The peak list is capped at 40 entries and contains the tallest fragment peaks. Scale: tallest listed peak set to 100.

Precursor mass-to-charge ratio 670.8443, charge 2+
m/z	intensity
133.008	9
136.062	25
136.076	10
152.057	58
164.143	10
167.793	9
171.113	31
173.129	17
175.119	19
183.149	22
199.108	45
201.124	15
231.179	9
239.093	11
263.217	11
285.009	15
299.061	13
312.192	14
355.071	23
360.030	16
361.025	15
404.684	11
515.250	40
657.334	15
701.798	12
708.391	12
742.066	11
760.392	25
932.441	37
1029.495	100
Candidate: TPLPGDSEQQLR, probability 90%
Molecular formula: C56H93N17O21 | Monoisotopic mass: 1339.6732 Da | Protein match: NAD-specific glutamate dehydrogenase (AFUA_2G06000, Q4WHB4) | Measured neutral mass: 1339.674 Da
Fragment matches: a_2 at 171.11; y_1 at 175.12; b_2 at 199.11; b_3 at 312.19; y_9²⁺ at 515.25; y_6 at 760.39; y_8 at 932.44; y_9 at 1029.50

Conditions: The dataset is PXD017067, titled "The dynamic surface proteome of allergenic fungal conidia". Proteins were cut into peptides with trypsin. Instrument for these spectra: Q Exactive.